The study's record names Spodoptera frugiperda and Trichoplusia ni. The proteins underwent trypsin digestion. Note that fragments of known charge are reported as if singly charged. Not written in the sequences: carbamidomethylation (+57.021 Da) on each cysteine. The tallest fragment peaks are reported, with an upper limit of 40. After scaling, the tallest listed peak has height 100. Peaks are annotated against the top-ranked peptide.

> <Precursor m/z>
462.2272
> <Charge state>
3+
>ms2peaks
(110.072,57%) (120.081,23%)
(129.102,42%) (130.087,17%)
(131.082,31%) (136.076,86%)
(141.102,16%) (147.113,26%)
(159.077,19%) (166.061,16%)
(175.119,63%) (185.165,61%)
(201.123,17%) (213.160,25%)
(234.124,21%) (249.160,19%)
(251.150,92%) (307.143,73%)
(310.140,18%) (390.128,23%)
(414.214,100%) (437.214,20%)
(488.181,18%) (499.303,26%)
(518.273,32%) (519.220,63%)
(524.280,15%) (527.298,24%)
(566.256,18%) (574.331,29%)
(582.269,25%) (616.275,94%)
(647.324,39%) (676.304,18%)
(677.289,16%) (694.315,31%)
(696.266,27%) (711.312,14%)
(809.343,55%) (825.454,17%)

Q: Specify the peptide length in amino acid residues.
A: 11 residues.

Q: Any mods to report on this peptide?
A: The answer is no.

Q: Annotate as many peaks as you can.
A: y1 +K = 147.113, y2 +C = 307.143, y4 +PD = 519.220, y5 +P = 616.275, b2 +LH = 251.150, b3 +Y = 414.214, b4 +L = 527.298, y1-H2O = 129.102, y1-NH3 = 130.087, a4 = 499.303, internal-PPD = 310.140, internal-QNPP = 437.214, imm H = 110.072, imm Y = 136.076

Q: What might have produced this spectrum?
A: LHYLQNPPDCK
Posterior probability: 0.99
Lower-ranked matches: nothing close